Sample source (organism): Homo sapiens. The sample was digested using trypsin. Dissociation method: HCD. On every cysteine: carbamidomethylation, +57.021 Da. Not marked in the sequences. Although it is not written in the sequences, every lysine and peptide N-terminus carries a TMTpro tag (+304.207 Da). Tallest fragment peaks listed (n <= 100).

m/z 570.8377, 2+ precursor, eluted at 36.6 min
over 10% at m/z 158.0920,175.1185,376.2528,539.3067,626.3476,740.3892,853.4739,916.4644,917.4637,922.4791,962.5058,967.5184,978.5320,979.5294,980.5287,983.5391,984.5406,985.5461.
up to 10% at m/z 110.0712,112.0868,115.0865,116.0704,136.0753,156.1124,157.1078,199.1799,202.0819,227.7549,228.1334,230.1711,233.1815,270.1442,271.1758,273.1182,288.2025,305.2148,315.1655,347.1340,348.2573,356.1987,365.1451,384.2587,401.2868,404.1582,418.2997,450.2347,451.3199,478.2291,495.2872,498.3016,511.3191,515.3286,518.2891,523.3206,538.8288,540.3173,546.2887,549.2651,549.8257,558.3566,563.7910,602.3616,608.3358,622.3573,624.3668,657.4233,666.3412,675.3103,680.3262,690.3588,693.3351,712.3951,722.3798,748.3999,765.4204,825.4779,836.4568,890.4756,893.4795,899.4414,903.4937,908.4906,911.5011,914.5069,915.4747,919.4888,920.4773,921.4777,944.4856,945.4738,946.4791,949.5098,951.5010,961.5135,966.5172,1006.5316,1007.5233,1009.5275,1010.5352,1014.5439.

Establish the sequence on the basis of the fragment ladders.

For the precursor at m/z 570.8377 in charge state 2+, the neutral mass is 1139.661 Da.

y series, C-terminal end first, starting from the mass of water plus a proton (19.018):
y1 175.1185: +156.1007 = R
y2 288.2025: +113.0840 = L/I
y3 401.2868: +113.0843 = L/I
y4 515.3286: +114.0418 = N
y5 602.3616: +87.0330 = S
y6 765.4204: +163.0588 = Y
Between the last y ion and the whole peptide (MH+): 375.25 = A with the terminal +304.21

With a proton (1.007) as the starting point, the b ladder from the N-terminus reads:
b1 376.2528: +375.2455 = A with the terminal +304.21
b3 626.3476: +250.0948 = possibly S + Y (order not shown)
b4 740.3892: +114.0416 = N
b5 853.4739: +113.0847 = L/I
From the final b ion to the whole peptide (MH+ minus water): 269.18 = possibly L/I + R (order not shown)

The peptide comes out as AYSNLLR, calculated mass 1139.662 Da. The ladders do not distinguish L from I.

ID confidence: firm, 99%
Annotated peaks:
m/z 175.1185: y_1
m/z 740.3892: b_4
m/z 853.4739: b_5
m/z 158.0920: y_1-NH3
m/z 376.2528: b_1
m/z 626.3476: b_3
m/z 271.1758: y_2-NH3
m/z 112.0868: Imm-R-NH3
m/z 765.4204: y_6
m/z 136.0753: Imm-Y
m/z 288.2025: y_2
m/z 498.3016: y_4-NH3
m/z 825.4779: a_5
m/z 712.3951: a_4
m/z 315.1655: int(SNL)
m/z 608.3358: b_3-H2O
m/z 722.3798: b_4-H2O
m/z 602.3616: y_5
m/z 305.2148: whole tag
m/z 401.2868: y_3
m/z 478.2291: int(YSNL)
m/z 348.2573: a_1
m/z 836.4568: b_5-NH3
m/z 515.3286: y_4
m/z 365.1451: int(YSN)
m/z 748.3999: y_6-NH3
m/z 384.2587: y_3-NH3
m/z 157.1078: y_1-H2O
m/z 347.1340: int(YSN-H2O)
m/z 511.3191: a_2